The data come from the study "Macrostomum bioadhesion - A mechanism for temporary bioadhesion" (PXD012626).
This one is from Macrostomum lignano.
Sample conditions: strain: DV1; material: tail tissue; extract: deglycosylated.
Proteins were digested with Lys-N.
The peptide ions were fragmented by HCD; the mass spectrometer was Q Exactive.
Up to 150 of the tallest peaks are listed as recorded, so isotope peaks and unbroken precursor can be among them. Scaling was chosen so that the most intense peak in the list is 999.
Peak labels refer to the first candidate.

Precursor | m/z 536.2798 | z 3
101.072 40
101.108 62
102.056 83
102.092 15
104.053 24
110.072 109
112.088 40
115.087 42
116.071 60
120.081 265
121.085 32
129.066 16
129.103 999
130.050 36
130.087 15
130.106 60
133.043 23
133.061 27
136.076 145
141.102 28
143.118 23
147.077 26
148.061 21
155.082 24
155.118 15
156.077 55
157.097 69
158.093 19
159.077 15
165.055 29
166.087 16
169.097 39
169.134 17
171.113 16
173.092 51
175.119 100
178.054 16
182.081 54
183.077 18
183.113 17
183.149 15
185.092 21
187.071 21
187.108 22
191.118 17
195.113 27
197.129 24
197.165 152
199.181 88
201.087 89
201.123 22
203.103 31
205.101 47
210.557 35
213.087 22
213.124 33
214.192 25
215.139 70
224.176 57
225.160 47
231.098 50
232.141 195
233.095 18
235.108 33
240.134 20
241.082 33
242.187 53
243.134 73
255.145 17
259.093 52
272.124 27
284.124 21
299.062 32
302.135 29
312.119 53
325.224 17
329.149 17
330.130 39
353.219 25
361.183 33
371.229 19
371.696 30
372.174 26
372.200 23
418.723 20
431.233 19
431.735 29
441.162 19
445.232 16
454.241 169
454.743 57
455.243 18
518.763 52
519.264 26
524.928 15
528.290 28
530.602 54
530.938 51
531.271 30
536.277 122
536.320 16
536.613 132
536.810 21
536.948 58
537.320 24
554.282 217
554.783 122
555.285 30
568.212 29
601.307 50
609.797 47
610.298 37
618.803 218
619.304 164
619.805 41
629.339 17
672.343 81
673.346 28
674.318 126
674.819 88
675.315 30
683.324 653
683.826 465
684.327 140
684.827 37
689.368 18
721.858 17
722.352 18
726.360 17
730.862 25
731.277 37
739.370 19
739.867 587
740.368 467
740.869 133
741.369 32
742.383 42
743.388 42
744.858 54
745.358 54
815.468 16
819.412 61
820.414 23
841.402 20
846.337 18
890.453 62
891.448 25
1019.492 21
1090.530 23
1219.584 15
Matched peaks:
mz,ion
175.119,y1
232.141,y2
361.183,y3
689.368,y6
418.723,y7 2+
454.241,y8 2+
518.763,y9 2+
554.282,y10 2+
618.803,y11 2+
683.324,y12 2+
739.867,y13 2+
242.187,b2
371.229,b3
158.093,y1-NH3
601.307,y5-NH3
672.343,y6-NH3
819.412,y7-NH3
890.453,y8-NH3
445.232,y8-H2O 2+
1019.492,y9-NH3
609.797,y11-H2O 2+
674.318,y12-H2O 2+
730.862,y13-H2O 2+
224.176,b2-H2O
225.160,b2-NH3
353.219,b3-H2O
101.108,a1
214.192,a2
530.602,p-NH3 3+
536.277,p 3+
155.082,internal AT-H2O
159.077,internal EG-CO
173.092,internal AT
183.077,internal EA-H2O
187.071,internal EG
201.087,internal EA
215.139,internal LE-CO
231.098,internal EE-CO
241.082,internal EE-H2O
243.134,internal LE
259.093,internal EE
272.124,internal AEA
312.119,internal EEA-H2O
330.130,internal EEA
372.174,internal LEE
102.056,immonium E
112.088,immonium R-NH3
120.081,immonium F
121.085,immonium F iso1
454.743,y8 2+ iso1
455.243,y8 2+ iso2
519.264,y9 2+ iso1
530.938,p-NH3 3+ iso1
531.271,p-NH3 3+ iso2
536.613,p 3+ iso1
536.948,p 3+ iso2
554.783,y10 2+ iso1
555.285,y10 2+ iso2
610.298,y11-H2O 2+ iso1
619.304,y11 2+ iso1
619.805,y11 2+ iso2
673.346,y6-NH3 iso1
674.819,y12-H2O 2+ iso1
675.315,y12-H2O 2+ iso2
683.826,y12 2+ iso1
684.327,y12 2+ iso2
684.827,y12 2+ iso3
740.368,y13 2+ iso1
740.869,y13 2+ iso2
741.369,y13 2+ iso3
820.414,y7-NH3 iso1
Top hit: KLEEAEAFATREGR (prob. 99%)
Modifications: none
Formula: C68H111N21O24
Monoisotopic mass: 1605.8111 Da
Mass error: +4.0 ppm
Explained intensity: 65%
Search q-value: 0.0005
Cleavage: one end was not made by the enzyme